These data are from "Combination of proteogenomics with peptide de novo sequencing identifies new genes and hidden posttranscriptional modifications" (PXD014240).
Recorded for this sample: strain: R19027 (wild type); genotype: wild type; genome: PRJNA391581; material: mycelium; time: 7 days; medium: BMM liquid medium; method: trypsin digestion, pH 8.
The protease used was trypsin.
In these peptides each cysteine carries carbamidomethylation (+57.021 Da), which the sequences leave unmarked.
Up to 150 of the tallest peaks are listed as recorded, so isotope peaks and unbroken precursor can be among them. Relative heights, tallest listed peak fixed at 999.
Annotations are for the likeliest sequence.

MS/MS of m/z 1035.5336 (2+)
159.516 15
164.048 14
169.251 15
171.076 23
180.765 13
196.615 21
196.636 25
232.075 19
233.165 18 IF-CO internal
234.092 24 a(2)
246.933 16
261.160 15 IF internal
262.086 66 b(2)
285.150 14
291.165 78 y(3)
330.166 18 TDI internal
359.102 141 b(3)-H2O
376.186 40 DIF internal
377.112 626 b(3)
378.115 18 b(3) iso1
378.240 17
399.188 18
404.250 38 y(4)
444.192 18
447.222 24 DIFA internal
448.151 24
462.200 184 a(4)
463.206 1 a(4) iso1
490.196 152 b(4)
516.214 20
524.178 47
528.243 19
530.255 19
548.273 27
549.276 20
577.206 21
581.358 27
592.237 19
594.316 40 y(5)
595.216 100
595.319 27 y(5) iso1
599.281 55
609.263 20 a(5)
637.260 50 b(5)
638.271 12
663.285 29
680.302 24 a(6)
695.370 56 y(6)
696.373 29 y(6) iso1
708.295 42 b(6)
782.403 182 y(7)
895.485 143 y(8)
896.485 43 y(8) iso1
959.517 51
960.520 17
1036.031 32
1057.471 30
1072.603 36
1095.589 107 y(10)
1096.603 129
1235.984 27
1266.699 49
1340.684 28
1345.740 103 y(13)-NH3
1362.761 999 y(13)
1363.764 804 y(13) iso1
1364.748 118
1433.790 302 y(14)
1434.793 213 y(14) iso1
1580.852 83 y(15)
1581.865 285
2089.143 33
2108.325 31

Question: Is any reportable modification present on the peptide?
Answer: Yes, oxidation to kynurenine on W15.

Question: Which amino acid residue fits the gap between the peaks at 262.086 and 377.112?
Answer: The gap amounts to 115.026; the matching residue is aspartate (D) at residue mass 115.027.

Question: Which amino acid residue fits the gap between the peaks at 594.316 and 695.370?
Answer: The two peaks differ by 101.054; this matches threonine (T), residue mass 101.048.

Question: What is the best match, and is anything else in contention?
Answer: CTDIFAPGLSILSTW[+3.9949]IGSK (90%)

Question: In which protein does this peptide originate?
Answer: Uncharacterized protein (SMACR_01351, A0A8S8ZR45), residues 360 to 378.

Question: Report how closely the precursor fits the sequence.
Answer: m/z (calc) = 1035.5324; error = +1.1 ppm.

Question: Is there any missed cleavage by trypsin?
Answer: No site was missed.

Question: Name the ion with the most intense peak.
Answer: The annotation at m/z 1362.761 is y(13), which stands for the last 13 residues (PGLSILSTWIGSK), charge 1+.